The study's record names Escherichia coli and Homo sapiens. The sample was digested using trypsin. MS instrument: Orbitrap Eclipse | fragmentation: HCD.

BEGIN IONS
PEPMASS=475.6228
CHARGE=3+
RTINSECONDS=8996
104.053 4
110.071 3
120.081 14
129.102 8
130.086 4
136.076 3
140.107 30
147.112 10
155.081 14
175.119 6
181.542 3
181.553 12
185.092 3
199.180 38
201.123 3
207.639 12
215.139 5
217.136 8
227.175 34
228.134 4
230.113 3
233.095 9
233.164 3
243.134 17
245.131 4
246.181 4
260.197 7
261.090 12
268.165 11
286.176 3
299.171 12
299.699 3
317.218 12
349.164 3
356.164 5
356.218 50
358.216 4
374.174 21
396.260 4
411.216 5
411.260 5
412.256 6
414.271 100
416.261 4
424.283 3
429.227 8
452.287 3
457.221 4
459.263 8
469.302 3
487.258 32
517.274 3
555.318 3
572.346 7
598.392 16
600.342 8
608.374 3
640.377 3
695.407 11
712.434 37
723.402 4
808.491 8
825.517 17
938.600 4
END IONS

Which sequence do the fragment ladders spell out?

Charge 3+ and m/z 475.6228 put the neutral mass of the precursor at 1423.847 Da.

y series, C-terminal residue first, counted from water plus a proton (19.018):
y1 147.112: +128.094 = K
y2 260.197: +113.085 = L/I
y3 317.218: +57.021 = G
y4 414.271: +97.053 = P
y? 598.392: +184.121 = a gap that may be A + L/I (this step gives no order)
y? 712.434: +114.042 = N
y? 825.517: +113.083 = L/I
y? 938.600: +113.083 = L/I
From the final y ion to the whole peptide (MH+): 486.25 = residues left unassigned

b series, reading in from the N-terminus, initial value a proton (1.007):
b2 227.175: +226.168 = maybe L/I + L/I
b3 356.218: +129.043 = E
b4 487.258: +131.040 = M
b5 600.342: +113.084 = L/I

These singly charged ions give only part of the sequence: [226.168]EMLLN[184.121]PGLK. Mass does not tell L from I, so L stands for either.

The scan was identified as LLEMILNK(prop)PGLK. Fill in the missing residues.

- LL: calculated 226.168, observed 226.168
- K(prop): calculated 184.121, observed 184.121
Its calculated mass is 1423.847 Da, and the precursor gives 1423.847.

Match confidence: highly likely, 90%
Labelled peaks:
147.112 → y_1
260.197 → y_2
317.218 → y_3
414.271 → y_4
207.639 → y_4++
598.392 → y_5
299.699 → y_5++
712.434 → y_6
825.517 → y_7
938.600 → y_8
227.175 → b_2
356.218 → b_3
487.258 → b_4
600.342 → b_5
129.102 → y_1-H2O
130.086 → y_1-NH3
396.260 → y_4-H2O
808.491 → y_7-NH3
199.180 → a_2
459.263 → a_4
572.346 → a_5
155.081 → int PG
215.139 → int LE-CO
217.136 → int MI-CO
228.134 → int LN
233.095 → int EM-CO
243.134 → int LE
245.131 → int MI
261.090 → int EM
268.165 → int PGL
299.171 → int NK(prop)
356.164 → int LEM-H2O
358.216 → int MIL
374.174 → int LEM
412.256 → int LNK(prop)
452.287 → int K(prop)PGL
104.053 → imm(M)